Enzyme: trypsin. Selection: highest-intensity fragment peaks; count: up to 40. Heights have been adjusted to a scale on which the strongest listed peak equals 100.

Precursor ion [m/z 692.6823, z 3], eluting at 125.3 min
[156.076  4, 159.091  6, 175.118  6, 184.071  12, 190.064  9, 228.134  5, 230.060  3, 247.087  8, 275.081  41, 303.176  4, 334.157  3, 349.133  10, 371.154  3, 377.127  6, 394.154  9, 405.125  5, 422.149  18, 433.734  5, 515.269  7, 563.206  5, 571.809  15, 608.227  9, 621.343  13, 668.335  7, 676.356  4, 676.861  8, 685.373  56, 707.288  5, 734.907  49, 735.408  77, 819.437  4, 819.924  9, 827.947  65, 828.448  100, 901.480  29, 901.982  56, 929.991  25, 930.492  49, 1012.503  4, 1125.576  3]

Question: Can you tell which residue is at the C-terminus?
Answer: It is arginine (R).

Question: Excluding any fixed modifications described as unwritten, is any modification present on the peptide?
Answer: Yes. On the peptide: carbamidomethylation on the N-terminus and carbamidomethylation on C1.

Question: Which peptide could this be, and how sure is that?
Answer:
1. [Carbamidomethyl]-C[Carbamidomethyl]GFWVQVLYYPFRGAR (strong)

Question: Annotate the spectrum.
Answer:
175.12  y1
303.18  y3
433.73  y7²⁺
515.27  y8²⁺
571.81  y9²⁺
621.34  y10²⁺
685.37  y11²⁺
734.91  y12²⁺
827.95  y13²⁺
901.48  y14²⁺
929.99  y15²⁺
275.08  b2
422.15  b3
608.23  b4
1012.50  y8-NH3
1125.58  y9-NH3
676.86  y11-NH3²⁺
819.44  y13-NH3²⁺
190.06  a1
247.09  a2
394.15  a3
228.13  VQ internal
334.16  FW internal
159.09  imm W
735.41  y12²⁺ M+1
828.45  y13²⁺ M+1
901.98  y14²⁺ M+1
930.49  y15²⁺ M+1

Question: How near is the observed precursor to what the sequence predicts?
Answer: The calculated value is m/z 692.6806, and the resulting error is +2.5 ppm.

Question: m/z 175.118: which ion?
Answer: The signal at m/z 175.118 is annotated y1: the last residue (R), charge 1+.

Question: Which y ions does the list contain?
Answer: y1, y3, y7, y8, y9, y10, y11, y12, y13, y14 and y15.